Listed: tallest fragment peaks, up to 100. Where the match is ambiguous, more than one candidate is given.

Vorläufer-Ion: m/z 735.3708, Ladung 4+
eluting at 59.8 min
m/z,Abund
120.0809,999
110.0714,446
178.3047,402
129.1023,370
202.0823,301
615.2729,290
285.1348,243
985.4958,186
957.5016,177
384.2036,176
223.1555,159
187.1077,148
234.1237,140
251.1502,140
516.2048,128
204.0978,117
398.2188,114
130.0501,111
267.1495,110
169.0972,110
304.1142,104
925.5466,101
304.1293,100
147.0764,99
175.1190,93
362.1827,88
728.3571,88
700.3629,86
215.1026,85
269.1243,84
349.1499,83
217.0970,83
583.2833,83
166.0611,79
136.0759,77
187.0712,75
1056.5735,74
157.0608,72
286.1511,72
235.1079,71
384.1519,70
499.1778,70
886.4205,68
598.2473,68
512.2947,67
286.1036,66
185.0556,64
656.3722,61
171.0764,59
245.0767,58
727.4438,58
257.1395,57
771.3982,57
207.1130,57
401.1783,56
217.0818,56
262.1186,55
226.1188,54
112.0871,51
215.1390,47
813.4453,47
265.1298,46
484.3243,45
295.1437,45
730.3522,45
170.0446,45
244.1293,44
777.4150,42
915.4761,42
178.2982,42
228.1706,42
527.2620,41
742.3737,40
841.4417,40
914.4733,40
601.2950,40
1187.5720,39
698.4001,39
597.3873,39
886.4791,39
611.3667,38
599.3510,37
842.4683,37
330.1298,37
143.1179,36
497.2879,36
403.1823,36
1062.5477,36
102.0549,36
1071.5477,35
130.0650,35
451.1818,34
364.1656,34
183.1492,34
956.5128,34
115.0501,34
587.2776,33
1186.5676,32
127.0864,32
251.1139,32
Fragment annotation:
| m/z | ion |
|---|---|
| 147.0764 | y1 +Q |
| 204.0978 | y2 +G |
| 583.2833 | y5 +HIE |
| 730.3522 | y6 +F |
| 215.1026 | b2 +VD |
| 330.1298 | b3 +D |
| 615.2729 | b5 +ER |
| 728.3571 | b6 +I |
| 841.4417 | b7 +I |
| 985.4958 | b9 +SG |
| 130.0501 | y1-17 |
| 187.0712 | y2-17 |
| 598.2473 | b5-17 |
| 187.1077 | a2 |
| 587.2776 | a5 |
| 700.3629 | a6 |
| 813.4453 | a7 |
| 957.5016 | a9 |
| 226.1188 | int. SGV-18 |
| 244.1293 | int. SGV |
| 286.1036 | int. STD-18 |
| 304.1142 | int. STD |
| 349.1499 | int. SNF |
| 384.2036 | int. VFH |
| 398.2188 | int. FHI |
| 401.1783 | int. DER |
| 403.1823 | int. STDV |
| 451.1818 | int. FSTD |
| 497.2879 | int. VFHI |
| 512.2947 | int. KVFH |
| 516.2048 | int. DDER |
| 527.2620 | int. FHIE |
| 102.0549 | imm(E) |
| 110.0714 | imm(H) |
| 112.0871 | imm(R-17) |
| 120.0809 | imm(F) |
Sequences that fit:
1. VDDERIISGVSNFFSTDVKVFHIEGQ (prob. 0.90)
Modified residues: none; Mass error: +1.1 ppm; Share of listed intensity explained: 47%; Backbone bonds with an ion: 10 of 25; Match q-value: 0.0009; Protein: Hemocyanin subunit 1 (A0A0U1ZVT9)

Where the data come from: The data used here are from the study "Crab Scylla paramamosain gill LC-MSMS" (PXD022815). organism=Scylla paramamosain. Digestion enzyme: trypsin. MS instrument: Orbitrap Fusion Lumos | fragmentation: HCD.